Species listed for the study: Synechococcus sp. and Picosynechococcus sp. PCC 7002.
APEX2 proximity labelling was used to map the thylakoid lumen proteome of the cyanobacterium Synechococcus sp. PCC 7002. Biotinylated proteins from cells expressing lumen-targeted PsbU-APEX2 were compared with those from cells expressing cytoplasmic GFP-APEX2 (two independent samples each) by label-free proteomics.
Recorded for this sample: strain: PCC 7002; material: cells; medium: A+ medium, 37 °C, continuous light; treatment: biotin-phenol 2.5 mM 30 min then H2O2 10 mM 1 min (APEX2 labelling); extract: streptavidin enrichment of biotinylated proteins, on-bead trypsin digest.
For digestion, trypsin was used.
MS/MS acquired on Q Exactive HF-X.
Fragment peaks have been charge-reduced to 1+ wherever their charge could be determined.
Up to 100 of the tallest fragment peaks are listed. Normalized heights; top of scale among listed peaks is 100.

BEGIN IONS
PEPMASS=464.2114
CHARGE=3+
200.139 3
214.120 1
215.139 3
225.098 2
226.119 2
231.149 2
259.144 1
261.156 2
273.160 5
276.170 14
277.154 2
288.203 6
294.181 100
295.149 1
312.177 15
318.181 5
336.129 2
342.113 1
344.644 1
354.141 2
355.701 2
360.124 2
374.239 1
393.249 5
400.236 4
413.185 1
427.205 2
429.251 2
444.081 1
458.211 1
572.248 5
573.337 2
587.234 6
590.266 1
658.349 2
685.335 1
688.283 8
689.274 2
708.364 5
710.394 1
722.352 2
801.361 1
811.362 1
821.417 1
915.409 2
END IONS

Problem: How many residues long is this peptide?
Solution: Residues: 11.

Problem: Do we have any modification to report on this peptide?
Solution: Affirmative: oxidation on M2 and carbamidomethylation on C8.

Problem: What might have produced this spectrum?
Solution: QM[Oxidation]NVTITC[Carbamidomethyl]DHR (confidence 0.99)

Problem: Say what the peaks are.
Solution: 295.149 (y2-NH3) | 312.177 (y2) | 336.129 (y5-NH3++) | 344.644 (y5++) | 427.205 (y3) | 458.211 (parent-H2O+++) | 572.248 (b5-H2O) | 587.234 (y4) | 590.266 (b5) | 685.335 (b6-H2O) | 688.283 (y5) | 801.361 (y6)

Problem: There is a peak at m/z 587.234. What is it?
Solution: The peak at m/z 587.234 belongs to y4, i.e. the last 4 residues (CDHR), charge 1+.